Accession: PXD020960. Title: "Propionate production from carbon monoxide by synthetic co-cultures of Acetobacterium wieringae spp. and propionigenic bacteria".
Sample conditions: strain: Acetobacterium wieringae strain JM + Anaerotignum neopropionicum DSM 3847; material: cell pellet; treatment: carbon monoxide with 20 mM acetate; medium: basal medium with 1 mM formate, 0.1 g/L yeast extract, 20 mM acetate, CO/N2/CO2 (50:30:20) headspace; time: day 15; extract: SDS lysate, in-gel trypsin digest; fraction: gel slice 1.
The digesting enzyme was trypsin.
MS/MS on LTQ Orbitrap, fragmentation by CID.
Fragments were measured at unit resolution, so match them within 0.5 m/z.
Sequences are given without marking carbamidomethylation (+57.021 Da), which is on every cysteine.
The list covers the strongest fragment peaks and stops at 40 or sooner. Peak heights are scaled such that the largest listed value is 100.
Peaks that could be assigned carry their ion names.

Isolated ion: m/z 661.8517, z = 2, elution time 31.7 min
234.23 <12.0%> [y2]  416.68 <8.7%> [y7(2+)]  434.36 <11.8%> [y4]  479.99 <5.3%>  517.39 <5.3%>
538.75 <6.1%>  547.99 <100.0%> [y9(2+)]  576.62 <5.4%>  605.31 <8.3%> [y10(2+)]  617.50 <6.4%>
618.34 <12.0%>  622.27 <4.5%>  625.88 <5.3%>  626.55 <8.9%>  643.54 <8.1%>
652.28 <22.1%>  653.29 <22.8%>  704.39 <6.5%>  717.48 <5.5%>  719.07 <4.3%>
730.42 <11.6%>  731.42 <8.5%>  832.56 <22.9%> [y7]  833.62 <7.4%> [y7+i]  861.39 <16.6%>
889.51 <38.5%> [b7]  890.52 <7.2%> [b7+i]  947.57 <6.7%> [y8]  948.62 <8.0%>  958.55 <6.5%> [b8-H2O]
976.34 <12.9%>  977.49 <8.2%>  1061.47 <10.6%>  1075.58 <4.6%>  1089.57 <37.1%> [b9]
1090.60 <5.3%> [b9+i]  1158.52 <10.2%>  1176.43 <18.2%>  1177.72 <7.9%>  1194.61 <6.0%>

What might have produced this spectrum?
LDFDRLESISK, 99%

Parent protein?
Fructose-bisphosphate aldolase (fba, A0A136WE92, Anaerotignum neopropionicum), residues 191 to 201.

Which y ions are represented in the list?
y2, y4, y7, y8, y9 and y10.

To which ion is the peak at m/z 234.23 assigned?
At m/z 234.23: y2, corresponding to the last 2 residues (SK), charge 1+.